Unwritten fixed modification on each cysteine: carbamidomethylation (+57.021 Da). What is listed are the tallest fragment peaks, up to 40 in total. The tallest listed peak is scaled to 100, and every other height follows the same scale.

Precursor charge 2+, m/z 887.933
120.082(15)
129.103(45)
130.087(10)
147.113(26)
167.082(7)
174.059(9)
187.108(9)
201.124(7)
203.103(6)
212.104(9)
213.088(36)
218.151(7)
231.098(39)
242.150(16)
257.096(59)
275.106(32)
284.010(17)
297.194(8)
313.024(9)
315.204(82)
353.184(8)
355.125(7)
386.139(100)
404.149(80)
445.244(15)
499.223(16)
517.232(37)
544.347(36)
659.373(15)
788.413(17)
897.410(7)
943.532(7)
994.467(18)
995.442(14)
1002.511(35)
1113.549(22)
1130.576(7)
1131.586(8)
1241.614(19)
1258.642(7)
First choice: [Acetyl]-MTELQQDVEDTKPAK, 0.99
Mods: acetylation on the N-terminus; Molecular formula: C74H123N19O29S; Backbone bonds with an ion: 12 of 14; Taxon: Homo sapiens; Observed mass: 1773.851 Da; Order not shown by the fragments: D7-V8, T11-K12
Assigned peaks: b3-H2O (386.139); y3 (315.204); b3 (404.149); b2-H2O (257.096); y1-H2O (129.103); int(TE) (231.098); b4 (517.232); y5 (544.347); int(TE-H2O) (213.088); y9 (1002.511); b2 (275.106); y1 (147.113); y10-NH3 (1113.549); y11-NH3 (1241.614); y7 (788.413); int(LQ) (242.150); b4-H2O (499.223); y6 (659.373); y1-NH3 (130.087); b1 (174.059); y10 13C (1131.586); y3-H2O (297.194); y2-NH3 (201.124); y2 (218.151); y10 (1130.576); int(TE-CO) (203.103)

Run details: Taxon: Homo sapiens. The protein sample was treated with trypsin for digestion. The spectra were recorded with HCD fragmentation.